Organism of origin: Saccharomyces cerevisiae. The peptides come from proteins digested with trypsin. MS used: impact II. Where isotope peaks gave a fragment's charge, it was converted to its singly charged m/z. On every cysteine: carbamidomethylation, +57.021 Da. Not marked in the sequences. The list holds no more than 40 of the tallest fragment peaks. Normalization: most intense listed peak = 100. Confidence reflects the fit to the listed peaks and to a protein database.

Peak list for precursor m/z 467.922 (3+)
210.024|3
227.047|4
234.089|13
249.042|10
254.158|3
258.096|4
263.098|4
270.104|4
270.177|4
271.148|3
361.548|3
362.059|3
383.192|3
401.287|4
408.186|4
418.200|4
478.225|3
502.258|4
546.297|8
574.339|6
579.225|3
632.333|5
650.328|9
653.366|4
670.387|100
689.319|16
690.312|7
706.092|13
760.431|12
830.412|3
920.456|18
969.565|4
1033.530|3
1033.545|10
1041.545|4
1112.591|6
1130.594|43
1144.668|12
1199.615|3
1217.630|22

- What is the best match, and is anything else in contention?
  IASPLCTLNERK, 0.99

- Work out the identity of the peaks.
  {"y4": 546.297, "y6": 760.431, "y7": 920.456, "y8": 1033.545, "y9-H2O": 1112.591, "y9": 1130.594, "y10-H2O": 1199.615, "y10": 1217.630}

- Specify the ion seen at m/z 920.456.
  What appears at m/z 920.456 is y7, namely the last 7 residues (CTLNERK), charge 1+.

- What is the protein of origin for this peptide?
  Cytochrome B pre-mRNA-processing protein 2 (CBP2, P03874), residues 236 to 247.

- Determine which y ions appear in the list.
  y4, y6, y7, y8, y9 and y10.

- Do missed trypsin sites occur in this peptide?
  n = 1; after R11.